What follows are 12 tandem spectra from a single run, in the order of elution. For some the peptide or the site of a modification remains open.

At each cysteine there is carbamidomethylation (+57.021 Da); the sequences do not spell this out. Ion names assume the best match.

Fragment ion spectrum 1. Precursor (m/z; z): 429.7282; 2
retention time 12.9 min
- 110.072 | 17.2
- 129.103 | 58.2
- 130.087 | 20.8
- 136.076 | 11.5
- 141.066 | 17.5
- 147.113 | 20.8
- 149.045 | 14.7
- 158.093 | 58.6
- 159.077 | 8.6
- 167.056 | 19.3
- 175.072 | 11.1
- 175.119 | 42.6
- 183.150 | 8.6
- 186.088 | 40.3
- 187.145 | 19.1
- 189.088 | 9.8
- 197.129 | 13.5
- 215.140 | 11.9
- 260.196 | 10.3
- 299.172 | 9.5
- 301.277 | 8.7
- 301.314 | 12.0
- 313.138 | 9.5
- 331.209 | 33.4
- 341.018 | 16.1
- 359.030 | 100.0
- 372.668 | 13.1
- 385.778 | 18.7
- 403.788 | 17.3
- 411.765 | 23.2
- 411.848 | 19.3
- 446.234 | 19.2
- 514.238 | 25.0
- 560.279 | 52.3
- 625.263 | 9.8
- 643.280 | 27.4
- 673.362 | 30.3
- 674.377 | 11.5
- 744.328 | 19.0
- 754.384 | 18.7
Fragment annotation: a2 158.09; y1 175.12; b2 186.09; b3 299.17; y3 331.21; y4 446.23; y5 560.28; y6 673.36
Assignment: NAINN[Deamidated]GVR
How sure: near certain
Mods: deamidation on N5 | Molecular formula: C34H59N13O13 | Explained intensity: 32% | Organism: Homo sapiens

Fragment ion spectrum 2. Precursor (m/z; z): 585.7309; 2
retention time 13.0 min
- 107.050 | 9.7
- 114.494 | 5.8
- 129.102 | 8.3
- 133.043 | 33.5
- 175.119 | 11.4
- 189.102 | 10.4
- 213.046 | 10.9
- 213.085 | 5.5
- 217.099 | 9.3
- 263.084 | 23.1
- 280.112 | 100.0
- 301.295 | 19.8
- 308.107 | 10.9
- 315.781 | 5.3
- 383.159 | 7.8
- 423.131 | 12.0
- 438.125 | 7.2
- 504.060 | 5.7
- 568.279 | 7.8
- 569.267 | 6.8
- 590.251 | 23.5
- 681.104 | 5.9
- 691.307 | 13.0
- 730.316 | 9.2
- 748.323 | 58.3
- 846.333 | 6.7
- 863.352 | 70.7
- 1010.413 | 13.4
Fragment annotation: a1 133.04; y1 175.12; a2 280.11; b2 308.11; b3 423.13; y6 590.25; y7 691.31; y8-H2O 730.32; y8 748.32; y9-NH3 846.33; y9 863.35; y10 1010.41
Assignment: CFDGTS[Dehydrated]DGSSR
How sure: long shot
Other candidates: CFDGTSDGS[Dehydrated]SR [long shot]; CFDGTSDGSS[Dehydrated]R [long shot]; CFDGTSD[Dehydrated]GSSR [long shot]
The peaks do not settle the modification site.
Organism: Homo sapiens

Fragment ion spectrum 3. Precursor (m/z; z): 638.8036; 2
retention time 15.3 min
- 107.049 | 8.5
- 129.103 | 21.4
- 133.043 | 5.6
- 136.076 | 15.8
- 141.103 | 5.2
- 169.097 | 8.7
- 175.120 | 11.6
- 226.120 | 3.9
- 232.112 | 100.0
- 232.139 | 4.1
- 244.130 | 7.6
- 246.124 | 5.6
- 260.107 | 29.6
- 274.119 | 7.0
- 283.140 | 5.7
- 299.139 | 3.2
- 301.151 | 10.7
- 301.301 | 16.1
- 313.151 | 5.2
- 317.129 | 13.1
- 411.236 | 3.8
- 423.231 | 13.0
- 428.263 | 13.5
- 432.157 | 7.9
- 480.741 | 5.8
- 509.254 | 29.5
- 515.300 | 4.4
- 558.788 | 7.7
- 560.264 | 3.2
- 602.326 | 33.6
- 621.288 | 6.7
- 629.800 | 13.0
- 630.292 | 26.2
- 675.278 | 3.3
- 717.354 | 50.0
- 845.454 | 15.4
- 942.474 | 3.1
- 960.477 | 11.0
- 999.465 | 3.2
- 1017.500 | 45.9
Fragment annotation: a1 133.04; y1 175.12; a2 232.11; internal DK 244.13; b2 260.11; internal GDK 301.15; b3 317.13; y4-NH3 411.24; y8++ 423.23; y4 428.26; b4 432.16; y9++ 480.74; y10++ 509.25; y5 515.30; y11++ 558.79; y6 602.33; precursor-H2O++ 629.80; precursor-NH3++ 630.29; b6 675.28; y7 717.35; y8 845.45; y9-H2O 942.47; y9 960.48; y10 1017.50
Assignment: CVGDKDSSPGVR
How sure: near certain
Mods: only the fixed ones | Molecular formula: C50H85N17O20S | Explained intensity: 79% | Organism: Homo sapiens

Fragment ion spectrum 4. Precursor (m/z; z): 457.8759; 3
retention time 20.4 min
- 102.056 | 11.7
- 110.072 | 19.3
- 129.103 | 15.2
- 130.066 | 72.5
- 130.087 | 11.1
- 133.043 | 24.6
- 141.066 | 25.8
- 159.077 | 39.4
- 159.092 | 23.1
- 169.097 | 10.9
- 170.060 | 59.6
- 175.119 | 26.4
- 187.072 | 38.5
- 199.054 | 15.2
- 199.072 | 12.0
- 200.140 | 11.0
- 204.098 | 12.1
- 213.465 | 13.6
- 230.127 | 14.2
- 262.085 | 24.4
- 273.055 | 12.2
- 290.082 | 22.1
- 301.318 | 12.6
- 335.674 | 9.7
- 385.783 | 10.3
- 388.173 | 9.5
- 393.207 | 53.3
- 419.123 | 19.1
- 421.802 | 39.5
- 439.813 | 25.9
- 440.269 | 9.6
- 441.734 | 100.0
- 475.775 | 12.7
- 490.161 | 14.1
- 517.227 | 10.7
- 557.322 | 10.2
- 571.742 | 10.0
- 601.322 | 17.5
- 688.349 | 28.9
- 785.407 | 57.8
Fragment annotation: imm E 102.06; imm H 110.07; a1 133.04; internal SA-H2O 141.07; internal SA 159.08; internal AP 169.10; y1 175.12; y3++ 230.13; a2 262.09; b2 290.08; y6-H2O++ 335.67; y7++ 393.21; b3 419.12; y8++ 441.73; b4 490.16; y5 601.32; y6 688.35; y7 785.41
Assignment: CEEAPPSAAHFR
How sure: near certain
Mods: only the fixed ones | Molecular formula: C58H86N18O19S | Explained intensity: 54% | Organism: Homo sapiens

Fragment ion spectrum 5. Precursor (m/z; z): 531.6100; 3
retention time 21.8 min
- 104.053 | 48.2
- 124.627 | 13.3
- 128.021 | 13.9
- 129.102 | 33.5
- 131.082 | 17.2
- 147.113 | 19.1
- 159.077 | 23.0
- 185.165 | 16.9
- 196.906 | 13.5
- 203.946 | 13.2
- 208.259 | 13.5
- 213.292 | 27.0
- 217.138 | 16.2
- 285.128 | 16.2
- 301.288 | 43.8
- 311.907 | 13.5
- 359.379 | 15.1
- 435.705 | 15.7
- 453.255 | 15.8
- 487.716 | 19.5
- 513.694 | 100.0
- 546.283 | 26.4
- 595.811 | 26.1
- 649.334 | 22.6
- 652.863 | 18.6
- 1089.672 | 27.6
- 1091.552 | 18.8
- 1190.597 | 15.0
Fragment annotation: imm M 104.05; y1-H2O 129.10; y2++ 131.08; y1 147.11; b2 159.08; y9++ 546.28; y10++ 595.81; y5 649.33; y9 1091.55; y10 1190.60
Assignment: TGMIVGQEKPYQNK
How sure: very likely
Mods: none | Molecular formula: C69H113N19O22S | Explained intensity: 38% | Organism: Homo sapiens

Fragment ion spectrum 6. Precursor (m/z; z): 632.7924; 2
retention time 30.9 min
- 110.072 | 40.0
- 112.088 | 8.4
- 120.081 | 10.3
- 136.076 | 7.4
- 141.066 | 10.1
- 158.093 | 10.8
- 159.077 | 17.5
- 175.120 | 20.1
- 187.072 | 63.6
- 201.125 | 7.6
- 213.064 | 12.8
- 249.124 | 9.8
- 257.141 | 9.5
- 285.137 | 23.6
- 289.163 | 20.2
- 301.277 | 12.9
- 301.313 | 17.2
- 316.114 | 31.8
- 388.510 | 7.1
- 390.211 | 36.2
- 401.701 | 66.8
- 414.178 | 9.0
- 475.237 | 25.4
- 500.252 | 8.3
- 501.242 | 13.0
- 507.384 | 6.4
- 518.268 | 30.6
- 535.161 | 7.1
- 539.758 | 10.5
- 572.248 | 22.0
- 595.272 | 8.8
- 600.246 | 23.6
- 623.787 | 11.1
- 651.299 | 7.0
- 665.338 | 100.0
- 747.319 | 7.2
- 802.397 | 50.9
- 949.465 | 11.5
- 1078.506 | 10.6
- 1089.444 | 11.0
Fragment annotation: imm H 110.07; imm R-NH3 112.09; imm F 120.08; y1-NH3 158.09; a2 159.08; y1 175.12; b2 187.07; internal FH-CO 257.14; internal FH 285.14; y3 289.16; b3 316.11; y4 390.21; y7++ 401.70; internal EFH 414.18; y8++ 475.24; y5-H2O 500.25; y5-NH3 501.24; y5 518.27; y9++ 539.76; a5 572.25; y10-H2O++ 595.27; b5 600.25; precursor-H2O++ 623.79; y6 665.34; b6 747.32; y7 802.40; y8 949.47; y9 1078.51
Assignment: GEEFHFQTGGR
How sure: near certain
Mods: none | Molecular formula: C55H77N17O18 | Explained intensity: 86% | Organism: Homo sapiens

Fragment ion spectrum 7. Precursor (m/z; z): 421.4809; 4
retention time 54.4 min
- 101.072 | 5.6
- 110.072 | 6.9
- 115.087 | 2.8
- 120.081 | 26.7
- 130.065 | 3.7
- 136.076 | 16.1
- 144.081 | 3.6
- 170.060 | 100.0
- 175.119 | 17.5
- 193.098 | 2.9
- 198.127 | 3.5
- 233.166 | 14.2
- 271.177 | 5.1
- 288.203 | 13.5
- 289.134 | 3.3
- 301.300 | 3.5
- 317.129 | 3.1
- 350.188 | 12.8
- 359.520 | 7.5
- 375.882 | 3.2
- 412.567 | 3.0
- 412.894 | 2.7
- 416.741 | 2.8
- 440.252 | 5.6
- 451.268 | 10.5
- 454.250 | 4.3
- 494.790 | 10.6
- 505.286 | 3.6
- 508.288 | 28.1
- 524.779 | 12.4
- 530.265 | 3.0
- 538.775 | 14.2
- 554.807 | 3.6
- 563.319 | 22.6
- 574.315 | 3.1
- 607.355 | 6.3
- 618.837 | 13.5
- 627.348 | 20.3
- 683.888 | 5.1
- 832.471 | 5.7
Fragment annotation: nothing assigned
Assignment: no peptide assigned

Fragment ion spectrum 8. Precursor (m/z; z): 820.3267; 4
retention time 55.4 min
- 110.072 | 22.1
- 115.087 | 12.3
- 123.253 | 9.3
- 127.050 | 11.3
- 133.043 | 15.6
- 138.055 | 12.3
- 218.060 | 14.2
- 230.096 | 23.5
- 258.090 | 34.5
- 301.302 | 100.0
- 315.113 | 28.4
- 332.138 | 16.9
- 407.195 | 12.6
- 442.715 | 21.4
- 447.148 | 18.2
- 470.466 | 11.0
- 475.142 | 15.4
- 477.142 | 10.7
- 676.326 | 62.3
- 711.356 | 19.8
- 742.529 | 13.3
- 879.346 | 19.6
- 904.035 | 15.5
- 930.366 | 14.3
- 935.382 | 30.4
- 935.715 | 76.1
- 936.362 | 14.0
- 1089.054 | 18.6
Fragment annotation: imm H 110.07; a1 133.04; b2 218.06; b3 315.11; y6++ 407.20; y7++ 442.72; a4 447.15; b4 475.14; y5 676.33; y23+++ 879.35; b9-H2O 930.37; y25+++ 935.38; y25+++ isotope 935.72
Assignment: CGPCPAGFTGN[Deamidated]GSHCTDVNECN[Deamidated]AHPCFPR
How sure: toss-up
Other candidates: CGPCPAGFTGN[Deamidated]GSHCTDVN[Deamidated]ECNAHPCFPR [long shot]; CGPCPAGFTGN[Deamidated]GSHCTDVNECNAHPCFPR as its M+1 isotope [long shot]; CGPCPAGFTGNGSHCTDVN[Deamidated]ECN[Deamidated]AHPCFPR [long shot]

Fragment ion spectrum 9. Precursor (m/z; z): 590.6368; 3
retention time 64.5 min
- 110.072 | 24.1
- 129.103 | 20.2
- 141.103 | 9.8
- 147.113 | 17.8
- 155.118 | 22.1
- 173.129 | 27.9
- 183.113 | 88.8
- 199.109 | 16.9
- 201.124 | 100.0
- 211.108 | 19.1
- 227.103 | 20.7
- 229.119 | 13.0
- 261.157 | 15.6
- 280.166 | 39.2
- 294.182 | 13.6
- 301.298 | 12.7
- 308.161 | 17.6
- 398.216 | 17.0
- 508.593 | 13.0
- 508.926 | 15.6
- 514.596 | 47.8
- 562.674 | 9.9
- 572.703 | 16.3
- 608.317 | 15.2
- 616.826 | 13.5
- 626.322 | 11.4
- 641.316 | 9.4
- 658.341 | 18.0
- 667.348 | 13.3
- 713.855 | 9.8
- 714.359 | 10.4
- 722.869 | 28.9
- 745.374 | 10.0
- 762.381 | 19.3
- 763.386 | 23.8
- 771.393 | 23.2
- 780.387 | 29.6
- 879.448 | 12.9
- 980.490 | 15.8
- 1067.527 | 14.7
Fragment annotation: nothing assigned
Assignment: unidentified

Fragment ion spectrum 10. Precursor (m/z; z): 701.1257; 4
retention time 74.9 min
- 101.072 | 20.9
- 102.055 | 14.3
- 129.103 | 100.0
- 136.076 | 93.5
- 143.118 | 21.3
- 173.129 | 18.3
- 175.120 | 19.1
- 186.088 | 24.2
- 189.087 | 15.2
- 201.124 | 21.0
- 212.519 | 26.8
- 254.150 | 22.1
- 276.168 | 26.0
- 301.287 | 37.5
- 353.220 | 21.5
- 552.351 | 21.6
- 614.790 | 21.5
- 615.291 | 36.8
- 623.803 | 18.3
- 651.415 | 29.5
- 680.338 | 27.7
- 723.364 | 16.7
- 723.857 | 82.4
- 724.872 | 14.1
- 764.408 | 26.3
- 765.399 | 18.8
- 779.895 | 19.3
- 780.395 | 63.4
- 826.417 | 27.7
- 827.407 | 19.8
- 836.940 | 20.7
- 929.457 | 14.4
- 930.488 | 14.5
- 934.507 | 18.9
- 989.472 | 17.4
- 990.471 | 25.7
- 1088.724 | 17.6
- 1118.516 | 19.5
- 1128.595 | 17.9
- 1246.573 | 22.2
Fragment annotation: imm Q 101.07; imm E 102.06; imm Y 136.08; a2 143.12; internal IS-CO 173.13; y1 175.12; internal GQ 186.09; internal IS 201.12; internal PGV 254.15; y2 276.17; internal PGVV 353.22; b6 552.35; y10-H2O++ 614.79; y10-NH3++ 615.29; y10++ 623.80; b7 651.42; y11++ 680.34; y12++ 723.86; y13++ 780.40; y7 827.41; y14++ 836.94; y8 990.47; y9 1118.52; b11 1128.60; y10 1246.57
Assignment: GLKPGVVYEGQLISIQQYGHQ[Deamidated]EVTR as its M+1 isotope
How sure: very likely
Mods: deamidation on Q21 | Molecular formula: C125H198N34O39 | Explained intensity: 65% | Organism: Homo sapiens

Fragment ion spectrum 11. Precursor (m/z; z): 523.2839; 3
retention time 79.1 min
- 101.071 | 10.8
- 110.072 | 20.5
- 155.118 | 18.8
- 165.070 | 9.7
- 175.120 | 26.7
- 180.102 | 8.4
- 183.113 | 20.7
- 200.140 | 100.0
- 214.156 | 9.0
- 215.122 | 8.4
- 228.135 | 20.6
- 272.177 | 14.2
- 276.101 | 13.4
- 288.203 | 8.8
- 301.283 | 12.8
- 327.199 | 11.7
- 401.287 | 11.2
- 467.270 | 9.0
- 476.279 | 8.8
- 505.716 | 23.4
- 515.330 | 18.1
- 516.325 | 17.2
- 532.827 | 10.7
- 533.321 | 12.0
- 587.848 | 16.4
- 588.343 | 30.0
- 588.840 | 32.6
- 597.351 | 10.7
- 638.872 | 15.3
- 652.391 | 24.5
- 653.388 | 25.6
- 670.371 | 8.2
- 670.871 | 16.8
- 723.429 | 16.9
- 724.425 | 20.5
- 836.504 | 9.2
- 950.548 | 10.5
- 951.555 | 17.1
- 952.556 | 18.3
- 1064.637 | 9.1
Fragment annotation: imm Q 101.07; imm H 110.07; y1 175.12; y2 288.20; y3 401.29; y8++ 476.28; y4 515.33; y5 652.39; y11++ 670.37; y6 723.43; y7 836.50; y8 951.56; y8 isotope 952.56; y9 1064.64
Assignment: N[Deamidated]LM[Oxidation]QLN[Deamidated]LAHNILR
How sure: toss-up
Other candidates: NLM[Oxidation]Q[Deamidated]LN[Deamidated]LAHNILR [toss-up]; N[Deamidated]LM[Oxidation]Q[Deamidated]LNLAHNILR [long shot]; NLM[Oxidation]Q[Deamidated]LNLAHNILR as its M+1 isotope [long shot]
Organism: Homo sapiens

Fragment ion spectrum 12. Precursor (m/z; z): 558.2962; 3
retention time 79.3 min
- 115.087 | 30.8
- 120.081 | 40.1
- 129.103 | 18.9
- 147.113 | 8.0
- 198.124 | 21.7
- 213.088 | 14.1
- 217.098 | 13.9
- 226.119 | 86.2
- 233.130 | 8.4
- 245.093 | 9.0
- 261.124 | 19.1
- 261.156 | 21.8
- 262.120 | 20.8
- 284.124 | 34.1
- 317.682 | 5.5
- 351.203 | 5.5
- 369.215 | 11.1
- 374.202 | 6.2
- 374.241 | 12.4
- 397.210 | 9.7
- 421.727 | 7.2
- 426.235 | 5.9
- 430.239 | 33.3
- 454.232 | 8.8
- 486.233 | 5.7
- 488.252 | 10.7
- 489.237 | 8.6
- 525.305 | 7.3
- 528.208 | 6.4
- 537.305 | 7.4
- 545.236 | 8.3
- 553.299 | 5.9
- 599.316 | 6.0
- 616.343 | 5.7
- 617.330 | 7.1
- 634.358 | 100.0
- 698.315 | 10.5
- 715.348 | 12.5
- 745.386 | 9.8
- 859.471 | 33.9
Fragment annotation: imm F 120.08; y1-H2O 129.10; y1 147.11; internal PQ-CO 198.12; internal PN[Deamidated] 213.09; internal PQ 226.12; internal PY-CO 233.13; b2-NH3 245.09; internal PY 261.12; y2 261.16; b2 262.12; internal PN[Deamidated]A 284.12; y5++ 317.68; y3 374.24; internal PN[Deamidated]AI 397.21; y7-NH3++ 421.73; y7++ 430.24; internal PN[Deamidated]AIG 454.23; internal PQPY 486.23; internal PYLN 488.25; b5-NH3 528.21; y4 537.31; b5 545.24; internal PN[Deamidated]AIGV 553.30; y5-NH3 617.33; y5 634.36; b7-NH3 698.32; b7 715.35; y6-NH3 745.39; y7 859.47
Assignment: FNPN[Deamidated]AIGVPQPYLNK
How sure: very likely
Mods: deamidation on N4 | Molecular formula: C78H117N19O22 | Explained intensity: 86% | Organism: Homo sapiens

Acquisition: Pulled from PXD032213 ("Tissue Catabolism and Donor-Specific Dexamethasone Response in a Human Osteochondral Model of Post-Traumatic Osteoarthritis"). The material is from Homo sapiens. Experimental condition: material: articular cartilage; clinical group: normal (Collins grade 0-1); treatment: no treatment; time: 21 days culture; medium: low-glucose phenol red-free DMEM. The peptides come from proteins digested with trypsin. Setup: Q Exactive HF-X, HCD.